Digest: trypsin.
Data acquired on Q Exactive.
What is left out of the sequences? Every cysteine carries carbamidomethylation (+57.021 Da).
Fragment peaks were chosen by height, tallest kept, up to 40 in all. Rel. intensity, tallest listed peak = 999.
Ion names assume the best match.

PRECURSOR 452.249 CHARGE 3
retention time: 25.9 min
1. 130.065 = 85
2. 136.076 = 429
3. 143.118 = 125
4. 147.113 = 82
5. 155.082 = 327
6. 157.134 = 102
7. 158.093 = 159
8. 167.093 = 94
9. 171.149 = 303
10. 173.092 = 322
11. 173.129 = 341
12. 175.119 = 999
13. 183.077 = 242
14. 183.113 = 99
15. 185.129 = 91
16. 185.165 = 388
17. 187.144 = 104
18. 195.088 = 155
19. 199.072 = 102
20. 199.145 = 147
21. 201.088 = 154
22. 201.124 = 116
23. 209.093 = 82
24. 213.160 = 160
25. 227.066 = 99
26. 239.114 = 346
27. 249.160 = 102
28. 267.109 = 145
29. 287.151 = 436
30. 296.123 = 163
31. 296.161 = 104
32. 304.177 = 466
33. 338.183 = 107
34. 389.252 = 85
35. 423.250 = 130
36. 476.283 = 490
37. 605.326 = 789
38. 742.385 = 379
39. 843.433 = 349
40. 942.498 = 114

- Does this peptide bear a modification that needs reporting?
  The answer is no.

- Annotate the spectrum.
  y1 at 175.119, y3 at 389.252, y4 at 476.283, y5 at 605.326, y6 at 742.385, y7 at 843.433, y8 at 942.498, b2 at 201.088, y1-NH3 at 158.093, b2-H2O at 183.077, b3-H2O at 296.161, a2 at 173.092, internal AL-CO at 157.134, internal VV-CO at 171.149, internal VT-CO at 173.129, internal VT-H2O at 183.113, internal AL at 185.129, internal LV-CO at 185.165, internal VV at 199.145, internal VT at 201.124, internal LV at 213.160, internal TH at 239.114, internal HE at 267.109, internal VTH at 338.183

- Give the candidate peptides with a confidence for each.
  EALVVTHESTIR
Conf.: 99%

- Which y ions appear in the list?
  y1, y3, y4, y5, y6, y7 and y8.